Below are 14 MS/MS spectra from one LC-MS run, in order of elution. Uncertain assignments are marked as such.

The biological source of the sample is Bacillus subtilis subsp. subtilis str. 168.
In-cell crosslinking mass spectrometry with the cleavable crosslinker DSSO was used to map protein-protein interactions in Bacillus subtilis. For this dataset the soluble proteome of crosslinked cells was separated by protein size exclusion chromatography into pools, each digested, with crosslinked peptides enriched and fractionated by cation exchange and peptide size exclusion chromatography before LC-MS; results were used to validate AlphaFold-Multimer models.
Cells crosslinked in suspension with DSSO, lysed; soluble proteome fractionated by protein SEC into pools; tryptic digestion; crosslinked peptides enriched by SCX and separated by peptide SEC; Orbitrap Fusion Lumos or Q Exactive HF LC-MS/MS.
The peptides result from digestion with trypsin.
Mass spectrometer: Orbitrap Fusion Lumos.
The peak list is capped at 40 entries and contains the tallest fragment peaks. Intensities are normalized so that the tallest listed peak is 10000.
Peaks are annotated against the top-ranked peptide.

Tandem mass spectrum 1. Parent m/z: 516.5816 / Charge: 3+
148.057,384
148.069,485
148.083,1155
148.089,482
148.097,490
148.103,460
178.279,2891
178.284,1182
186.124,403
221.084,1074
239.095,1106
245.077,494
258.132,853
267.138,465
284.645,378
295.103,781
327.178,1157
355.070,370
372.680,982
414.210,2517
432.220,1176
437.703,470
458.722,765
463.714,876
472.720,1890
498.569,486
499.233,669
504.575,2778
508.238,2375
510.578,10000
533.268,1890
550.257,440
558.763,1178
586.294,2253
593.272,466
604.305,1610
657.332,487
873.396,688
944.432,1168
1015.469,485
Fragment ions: none made
Possible sequences: no peptide assigned

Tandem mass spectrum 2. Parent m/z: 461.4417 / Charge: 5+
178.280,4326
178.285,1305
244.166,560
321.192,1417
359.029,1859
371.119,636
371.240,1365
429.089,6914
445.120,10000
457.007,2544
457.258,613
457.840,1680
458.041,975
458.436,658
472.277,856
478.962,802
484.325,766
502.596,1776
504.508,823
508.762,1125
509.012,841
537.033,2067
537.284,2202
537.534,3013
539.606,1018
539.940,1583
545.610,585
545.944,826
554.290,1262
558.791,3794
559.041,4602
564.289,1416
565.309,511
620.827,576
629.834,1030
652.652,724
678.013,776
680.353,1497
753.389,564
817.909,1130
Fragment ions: none made
Possible sequences: no reliable match

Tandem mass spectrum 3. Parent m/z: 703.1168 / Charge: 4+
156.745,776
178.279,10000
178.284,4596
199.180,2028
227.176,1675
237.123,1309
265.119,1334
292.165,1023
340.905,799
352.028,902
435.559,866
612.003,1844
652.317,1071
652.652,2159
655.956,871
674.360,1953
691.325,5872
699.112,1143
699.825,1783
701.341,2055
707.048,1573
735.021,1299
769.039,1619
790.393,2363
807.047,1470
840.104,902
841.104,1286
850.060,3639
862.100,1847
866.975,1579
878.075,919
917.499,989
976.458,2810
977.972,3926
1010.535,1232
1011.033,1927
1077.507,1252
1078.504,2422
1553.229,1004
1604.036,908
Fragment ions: none made
Possible sequences: unknown

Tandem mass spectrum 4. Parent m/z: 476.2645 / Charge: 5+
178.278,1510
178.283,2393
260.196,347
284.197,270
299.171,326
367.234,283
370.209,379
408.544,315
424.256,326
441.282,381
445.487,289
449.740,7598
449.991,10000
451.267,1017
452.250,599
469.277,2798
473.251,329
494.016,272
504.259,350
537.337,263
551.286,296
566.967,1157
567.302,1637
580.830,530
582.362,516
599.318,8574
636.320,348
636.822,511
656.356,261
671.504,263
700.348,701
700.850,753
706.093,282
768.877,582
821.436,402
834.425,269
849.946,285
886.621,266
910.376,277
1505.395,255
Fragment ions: y2 at 260.196; int AVI at 284.197; b3 at 299.171; a5 at 441.282; b5-H2O at 451.267; b5-NH3 at 452.250; b5 at 469.277; y15+++ at 566.967; y15+++ M+1 at 567.302; y10++ at 580.830; b6 at 582.362; y16+++ at 599.318; y14++ at 821.436; y15++ at 849.946
Possible sequences:
#1 QAVIGLPGGC[+71.0371]HLGPRPIDQHIK, probability 0.90

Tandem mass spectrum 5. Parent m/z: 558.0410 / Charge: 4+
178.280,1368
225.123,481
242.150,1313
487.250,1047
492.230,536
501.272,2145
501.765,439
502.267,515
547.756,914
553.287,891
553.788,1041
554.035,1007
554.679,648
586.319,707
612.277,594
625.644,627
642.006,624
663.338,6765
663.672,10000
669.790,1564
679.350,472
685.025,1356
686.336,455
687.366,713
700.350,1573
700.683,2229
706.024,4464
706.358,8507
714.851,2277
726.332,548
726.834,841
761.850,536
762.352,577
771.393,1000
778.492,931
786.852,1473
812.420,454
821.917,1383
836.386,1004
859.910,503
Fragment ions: none made
Possible sequences: unidentified

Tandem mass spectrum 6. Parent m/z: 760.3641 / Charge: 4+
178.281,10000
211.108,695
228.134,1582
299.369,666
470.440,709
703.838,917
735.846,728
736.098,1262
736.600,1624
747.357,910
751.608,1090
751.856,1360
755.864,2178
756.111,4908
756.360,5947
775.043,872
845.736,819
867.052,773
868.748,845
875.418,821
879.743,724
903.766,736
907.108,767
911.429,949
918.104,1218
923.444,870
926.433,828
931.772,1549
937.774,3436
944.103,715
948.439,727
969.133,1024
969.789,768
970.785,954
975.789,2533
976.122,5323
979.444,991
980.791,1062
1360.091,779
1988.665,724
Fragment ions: none made
Possible sequences: not identified

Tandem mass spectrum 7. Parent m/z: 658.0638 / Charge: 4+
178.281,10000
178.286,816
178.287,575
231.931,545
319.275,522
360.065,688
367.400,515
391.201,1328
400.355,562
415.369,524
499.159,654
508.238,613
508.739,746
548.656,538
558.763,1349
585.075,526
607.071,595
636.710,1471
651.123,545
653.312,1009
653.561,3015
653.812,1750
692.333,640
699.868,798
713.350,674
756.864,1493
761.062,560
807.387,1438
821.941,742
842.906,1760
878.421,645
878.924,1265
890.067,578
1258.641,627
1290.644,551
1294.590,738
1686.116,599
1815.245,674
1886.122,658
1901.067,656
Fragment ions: none made
Possible sequences: no confident match

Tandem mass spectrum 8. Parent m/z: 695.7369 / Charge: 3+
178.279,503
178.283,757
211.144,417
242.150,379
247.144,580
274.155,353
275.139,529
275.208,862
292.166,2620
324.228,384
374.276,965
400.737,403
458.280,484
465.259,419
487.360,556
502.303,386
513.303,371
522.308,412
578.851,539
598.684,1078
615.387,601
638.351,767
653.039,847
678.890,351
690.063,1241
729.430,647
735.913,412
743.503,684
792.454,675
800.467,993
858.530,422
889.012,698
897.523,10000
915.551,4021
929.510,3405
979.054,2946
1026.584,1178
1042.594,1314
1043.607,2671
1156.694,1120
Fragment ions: none made
Possible sequences: none found

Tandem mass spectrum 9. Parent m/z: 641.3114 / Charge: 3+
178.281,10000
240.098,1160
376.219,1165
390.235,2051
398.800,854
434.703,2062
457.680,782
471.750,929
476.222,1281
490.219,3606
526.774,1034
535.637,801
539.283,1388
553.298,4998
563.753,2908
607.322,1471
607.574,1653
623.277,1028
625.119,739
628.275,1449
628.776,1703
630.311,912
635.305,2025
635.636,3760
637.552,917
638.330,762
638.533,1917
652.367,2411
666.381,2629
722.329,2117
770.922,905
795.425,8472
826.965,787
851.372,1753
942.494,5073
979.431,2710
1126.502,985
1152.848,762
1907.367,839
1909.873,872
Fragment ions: y6++ at 376.219; y4 at 553.298; prec-H2O+++ at 635.305; prec-NH3+++ at 635.636; y5 at 652.367
Possible sequences:
#1 ANEETKTSM[+15.9949]YVVDKYK, probability 0.60

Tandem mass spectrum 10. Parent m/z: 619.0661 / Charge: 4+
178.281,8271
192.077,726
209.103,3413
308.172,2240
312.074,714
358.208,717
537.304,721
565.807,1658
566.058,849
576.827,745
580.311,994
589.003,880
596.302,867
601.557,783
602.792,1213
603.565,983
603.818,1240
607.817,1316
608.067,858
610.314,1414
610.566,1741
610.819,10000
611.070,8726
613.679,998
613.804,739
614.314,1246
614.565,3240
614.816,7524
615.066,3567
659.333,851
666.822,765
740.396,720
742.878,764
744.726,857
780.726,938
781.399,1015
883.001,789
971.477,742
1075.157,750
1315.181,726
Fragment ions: none made
Possible sequences: no peptide assigned

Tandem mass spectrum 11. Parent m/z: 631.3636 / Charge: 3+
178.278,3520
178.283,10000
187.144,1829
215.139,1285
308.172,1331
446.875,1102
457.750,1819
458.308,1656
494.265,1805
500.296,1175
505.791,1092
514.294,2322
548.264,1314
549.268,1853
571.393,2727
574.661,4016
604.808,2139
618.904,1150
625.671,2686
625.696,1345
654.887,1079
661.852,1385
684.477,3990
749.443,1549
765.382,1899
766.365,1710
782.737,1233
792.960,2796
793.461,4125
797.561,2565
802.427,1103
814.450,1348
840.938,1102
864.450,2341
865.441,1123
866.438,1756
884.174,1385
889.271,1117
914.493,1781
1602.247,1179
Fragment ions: none made
Possible sequences: unassigned

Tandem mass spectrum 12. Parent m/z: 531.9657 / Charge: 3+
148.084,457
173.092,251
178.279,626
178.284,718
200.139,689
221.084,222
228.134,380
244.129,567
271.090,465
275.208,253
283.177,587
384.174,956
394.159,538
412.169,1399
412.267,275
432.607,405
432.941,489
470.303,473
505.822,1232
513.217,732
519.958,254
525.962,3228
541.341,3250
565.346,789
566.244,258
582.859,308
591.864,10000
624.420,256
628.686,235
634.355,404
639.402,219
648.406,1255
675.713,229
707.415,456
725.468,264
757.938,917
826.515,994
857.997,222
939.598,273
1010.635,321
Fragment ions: none made
Possible sequences: none found

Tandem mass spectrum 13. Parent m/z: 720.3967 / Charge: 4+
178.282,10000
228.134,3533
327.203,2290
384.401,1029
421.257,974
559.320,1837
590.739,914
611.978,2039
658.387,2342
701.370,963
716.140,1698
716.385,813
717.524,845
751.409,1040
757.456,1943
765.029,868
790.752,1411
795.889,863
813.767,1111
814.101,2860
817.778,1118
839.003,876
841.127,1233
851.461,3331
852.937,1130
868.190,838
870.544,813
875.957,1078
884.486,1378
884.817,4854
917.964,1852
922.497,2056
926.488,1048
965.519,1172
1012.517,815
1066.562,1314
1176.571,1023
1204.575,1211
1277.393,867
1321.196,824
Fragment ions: none made
Possible sequences: unidentified

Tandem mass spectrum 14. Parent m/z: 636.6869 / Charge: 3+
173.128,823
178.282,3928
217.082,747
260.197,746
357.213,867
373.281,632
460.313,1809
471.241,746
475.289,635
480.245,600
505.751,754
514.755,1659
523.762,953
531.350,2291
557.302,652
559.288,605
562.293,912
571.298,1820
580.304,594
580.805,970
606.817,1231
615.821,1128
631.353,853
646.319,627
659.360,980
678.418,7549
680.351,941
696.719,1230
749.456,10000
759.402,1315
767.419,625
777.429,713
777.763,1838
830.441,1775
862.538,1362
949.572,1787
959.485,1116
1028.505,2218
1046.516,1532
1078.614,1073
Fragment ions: none made
Possible sequences: unassigned